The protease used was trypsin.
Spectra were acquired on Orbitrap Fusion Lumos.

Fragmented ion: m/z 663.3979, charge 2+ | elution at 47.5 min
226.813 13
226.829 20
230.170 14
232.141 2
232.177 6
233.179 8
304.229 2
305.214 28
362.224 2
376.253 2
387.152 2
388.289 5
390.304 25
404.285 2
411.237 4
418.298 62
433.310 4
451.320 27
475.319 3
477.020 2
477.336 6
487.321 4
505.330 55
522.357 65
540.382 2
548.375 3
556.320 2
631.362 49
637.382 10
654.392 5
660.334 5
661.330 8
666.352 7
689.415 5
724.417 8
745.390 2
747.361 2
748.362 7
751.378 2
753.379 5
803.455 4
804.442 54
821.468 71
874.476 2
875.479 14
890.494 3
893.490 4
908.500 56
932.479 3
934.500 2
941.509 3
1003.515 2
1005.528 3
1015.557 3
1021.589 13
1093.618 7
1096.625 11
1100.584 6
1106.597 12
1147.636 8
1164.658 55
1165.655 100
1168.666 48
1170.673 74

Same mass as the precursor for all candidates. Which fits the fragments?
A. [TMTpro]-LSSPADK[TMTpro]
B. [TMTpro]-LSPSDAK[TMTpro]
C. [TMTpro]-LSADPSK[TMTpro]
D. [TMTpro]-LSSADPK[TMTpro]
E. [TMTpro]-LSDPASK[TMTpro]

Answer: B ([TMTpro]-LSPSDAK[TMTpro]).

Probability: 99%
Ion assignments: 451.320 is y1; 522.357 is y2; 637.382 is y3; 724.417 is y4; 821.468 is y5; 411.237 is y5²⁺; 908.500 is y6; 418.298 is b1; 505.330 is b2; 689.415 is b4; 804.442 is b5; 875.479 is b6; 433.310 is y1-H2O; 803.455 is y5-H2O; 890.494 is y6-H2O; 487.321 is b2-H2O; 390.304 is a1; 477.336 is a2; 654.392 is p-H2O²⁺; 387.152 is int. SPSD; 305.214 is tag ion